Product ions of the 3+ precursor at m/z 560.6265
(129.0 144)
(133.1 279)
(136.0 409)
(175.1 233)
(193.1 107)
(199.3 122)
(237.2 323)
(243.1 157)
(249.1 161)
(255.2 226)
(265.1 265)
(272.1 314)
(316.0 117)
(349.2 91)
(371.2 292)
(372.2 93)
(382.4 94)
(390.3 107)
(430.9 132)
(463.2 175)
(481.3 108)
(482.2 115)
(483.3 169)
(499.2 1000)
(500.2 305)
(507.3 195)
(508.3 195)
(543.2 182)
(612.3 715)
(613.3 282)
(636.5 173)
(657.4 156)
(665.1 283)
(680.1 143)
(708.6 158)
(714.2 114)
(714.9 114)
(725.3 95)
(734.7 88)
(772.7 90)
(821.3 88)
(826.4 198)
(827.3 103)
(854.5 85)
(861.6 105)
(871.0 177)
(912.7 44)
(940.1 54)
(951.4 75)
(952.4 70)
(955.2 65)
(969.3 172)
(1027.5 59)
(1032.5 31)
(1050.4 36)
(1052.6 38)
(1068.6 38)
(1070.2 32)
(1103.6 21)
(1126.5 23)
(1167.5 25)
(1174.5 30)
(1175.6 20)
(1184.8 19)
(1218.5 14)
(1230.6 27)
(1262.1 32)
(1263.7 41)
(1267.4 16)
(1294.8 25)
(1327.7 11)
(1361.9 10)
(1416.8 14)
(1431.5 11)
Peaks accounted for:
- 175.1: y1
- 272.1: y2
- 371.2: y3
- 499.2: y4
- 612.3: y5
- 826.4: y7
- 708.6: y12^2+
- 265.1: b2
- 133.1: b2^2+
- 507.3: b4
- 725.3: b6
- 969.3: b8
- 1068.6: b9
- 481.3: y4-H2O
- 482.2: y4-NH3
- 951.4: b8-H2O
- 1050.4: b9-H2O
- 237.2: a2
- 136.0: imm. Y
- 372.2: y3 isotope
- 500.2: y4 isotope
- 613.3: y5 isotope
- 827.3: y7 isotope
Matches:
1. TYLEFAEDVIQVPR - 99%
Mods: none; Calculated monoisotopic mass: 1678.8566 Da; Mass error: +0.6 ppm; Explained intensity: 56%; Cleavages seen: 10 of 13; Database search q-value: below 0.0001

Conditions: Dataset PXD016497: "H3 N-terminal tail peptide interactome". This one is from Xenopus laevis. Recorded for this sample: material: egg extract; extract: biotinylated H3.3 N-terminal tail peptide pull-down, streptavidin beads. Digestion was done with trypsin. Fragmentation by HCD; spectra measured on Orbitrap Fusion. Fragment masses are of low resolution, good to about 0.5 m/z.